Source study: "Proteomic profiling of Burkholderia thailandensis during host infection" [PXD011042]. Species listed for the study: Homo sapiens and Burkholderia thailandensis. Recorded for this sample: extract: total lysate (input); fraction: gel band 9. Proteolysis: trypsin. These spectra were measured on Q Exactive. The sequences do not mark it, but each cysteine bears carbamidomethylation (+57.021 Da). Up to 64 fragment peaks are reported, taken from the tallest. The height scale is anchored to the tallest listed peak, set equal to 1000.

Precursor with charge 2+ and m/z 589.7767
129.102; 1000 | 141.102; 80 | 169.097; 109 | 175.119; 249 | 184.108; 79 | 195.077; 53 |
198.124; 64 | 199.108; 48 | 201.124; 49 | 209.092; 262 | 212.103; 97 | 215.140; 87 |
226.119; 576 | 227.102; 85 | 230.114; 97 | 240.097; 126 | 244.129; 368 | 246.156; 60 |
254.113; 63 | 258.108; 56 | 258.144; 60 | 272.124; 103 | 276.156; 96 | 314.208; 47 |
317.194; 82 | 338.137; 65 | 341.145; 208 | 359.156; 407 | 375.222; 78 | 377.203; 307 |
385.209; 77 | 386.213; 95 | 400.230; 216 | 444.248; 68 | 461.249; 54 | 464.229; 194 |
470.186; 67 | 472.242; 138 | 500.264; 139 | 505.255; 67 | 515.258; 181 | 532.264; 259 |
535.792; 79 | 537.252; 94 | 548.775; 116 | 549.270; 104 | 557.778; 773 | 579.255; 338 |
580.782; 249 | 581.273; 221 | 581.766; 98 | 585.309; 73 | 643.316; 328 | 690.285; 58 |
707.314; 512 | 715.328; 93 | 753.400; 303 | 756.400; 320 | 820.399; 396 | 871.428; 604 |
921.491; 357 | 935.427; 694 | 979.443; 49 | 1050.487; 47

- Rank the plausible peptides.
  DKDLQDM(ox)AAR [firm, 99%]

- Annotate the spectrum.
  175.12 = y1+, 226.12 = b2-H2O+, 227.10 = b2-NH3+, 244.13 = b2+, 246.16 = y2+, 317.19 = y3+, 341.15 = b3-H2O+, 359.16 = b3+, 400.23 = y4-CH4SO+, 444.25 = a4+, 464.23 = y4+, 472.24 = b4+, 500.26 = y9-CH4SO++, 515.26 = y5-CH4SO+, 532.26 = y9++, 557.78 = parent-CH4SO++, 579.26 = y5+, 643.32 = y6-CH4SO+, 690.29 = y6-NH3+, 707.31 = y6+, 715.33 = b6+, 756.40 = y7-CH4SO+, 820.40 = y7+, 871.43 = y8-CH4SO+, 935.43 = y8+

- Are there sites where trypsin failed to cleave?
  Missed after K2; count 1.

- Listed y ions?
  y1, y2, y3, y4, y5, y6, y7, y8 and y9.